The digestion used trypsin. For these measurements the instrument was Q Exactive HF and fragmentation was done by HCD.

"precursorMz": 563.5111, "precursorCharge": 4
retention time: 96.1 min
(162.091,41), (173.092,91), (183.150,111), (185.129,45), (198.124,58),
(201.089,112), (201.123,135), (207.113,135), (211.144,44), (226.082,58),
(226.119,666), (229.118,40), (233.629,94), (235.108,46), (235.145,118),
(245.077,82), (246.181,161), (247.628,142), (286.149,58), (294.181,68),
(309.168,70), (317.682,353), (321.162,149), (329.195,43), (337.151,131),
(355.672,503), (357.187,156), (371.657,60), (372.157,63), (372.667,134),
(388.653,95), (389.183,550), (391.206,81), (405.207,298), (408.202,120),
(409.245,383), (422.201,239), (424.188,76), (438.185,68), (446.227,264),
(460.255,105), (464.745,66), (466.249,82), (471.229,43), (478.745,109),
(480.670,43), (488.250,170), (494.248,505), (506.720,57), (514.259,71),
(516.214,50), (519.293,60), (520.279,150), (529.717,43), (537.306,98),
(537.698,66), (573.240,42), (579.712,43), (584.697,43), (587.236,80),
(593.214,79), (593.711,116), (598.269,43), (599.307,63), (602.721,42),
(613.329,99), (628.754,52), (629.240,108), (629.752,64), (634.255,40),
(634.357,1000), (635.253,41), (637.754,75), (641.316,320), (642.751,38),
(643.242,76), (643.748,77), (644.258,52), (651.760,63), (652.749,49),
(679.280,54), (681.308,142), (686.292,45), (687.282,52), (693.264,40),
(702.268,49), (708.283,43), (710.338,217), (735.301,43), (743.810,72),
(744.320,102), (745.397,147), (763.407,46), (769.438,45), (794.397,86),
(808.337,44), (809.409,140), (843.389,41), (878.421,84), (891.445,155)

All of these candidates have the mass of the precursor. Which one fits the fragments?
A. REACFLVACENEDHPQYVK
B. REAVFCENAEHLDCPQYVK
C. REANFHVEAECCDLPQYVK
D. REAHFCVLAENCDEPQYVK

Option D: REAHFCVLAENCDEPQYVK. A count of matched b and y ions gives 7 for A, 7 for B, 8 for C and 19 for D.

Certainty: very strong
Fragment matches: y5 634.357, internal PQY 389.183, b4 494.248, y3 409.245, y5^2+ 317.682, b5 641.316, b7^2+ 422.201, internal PQYV 488.250, y2 246.181, b3 357.187, y4-NH3 520.279, b5^2+ 321.162, y6-H2O 745.397, b4^2+ 247.628, b6^2+ 372.667, b8^2+ 478.745, b6 744.320, y4 537.306, y7 878.421, a4 466.249, b9^2+ 514.259, y5-NH3^2+ 309.168, y4-H2O 519.293, b2 286.149, y6 763.407, a3 329.195, b7 843.389